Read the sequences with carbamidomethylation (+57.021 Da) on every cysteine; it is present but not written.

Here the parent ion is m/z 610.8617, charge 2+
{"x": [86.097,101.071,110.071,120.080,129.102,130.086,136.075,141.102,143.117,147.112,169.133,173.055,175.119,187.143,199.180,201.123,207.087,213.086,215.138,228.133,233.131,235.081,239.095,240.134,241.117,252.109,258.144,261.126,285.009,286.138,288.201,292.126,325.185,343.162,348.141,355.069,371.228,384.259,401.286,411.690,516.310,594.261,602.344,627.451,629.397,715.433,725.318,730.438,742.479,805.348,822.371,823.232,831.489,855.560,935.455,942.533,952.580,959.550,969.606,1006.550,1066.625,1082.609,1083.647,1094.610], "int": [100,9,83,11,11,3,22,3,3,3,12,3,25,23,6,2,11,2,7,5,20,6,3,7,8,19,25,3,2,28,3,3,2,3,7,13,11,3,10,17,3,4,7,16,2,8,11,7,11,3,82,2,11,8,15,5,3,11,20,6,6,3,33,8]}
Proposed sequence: HNNIDLILIR [0.99]
Molecular formula: C54H93N17O15
Monoisotopic mass: 1219.7037 Da
Mass error: +4.2 ppm
Explained intensity: 45%
Backbone bonds with an ion: 8 of 9
Protein match: Isocitrate dehydrogenase [NAD] subunit, mitochondrial (MEDL_25623, A0A8S3RXX1)
Protein positions: 150-159
Order taken from the database: none
Peak assignments:
ion	m/z
imm. L/I	86.097
imm. H	110.071
y1	175.119
int NI	228.133
b2-NH3	235.081
b2	252.109
y2	288.201
int NID	343.162
b3-H2O	348.141
y3-NH3	384.259
y3	401.286
b5	594.261
parent-NH3^2	602.344
y5	627.451
y6	742.479
y7	855.560
y8-NH3	952.580
y8	969.606
y9-NH3	1066.625
y9	1083.647

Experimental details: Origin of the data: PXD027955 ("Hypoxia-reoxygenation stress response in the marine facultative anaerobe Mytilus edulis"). Taxon: Mytilus edulis. Sample details: material: digestive gland mitochondria; extract: phosphoprotein enrichment; treatment: hypoxia-reoxygenation (10 min anoxia, 15 min reoxygenation). Protein digestion was performed with trypsin. MS instrument: Q Exactive.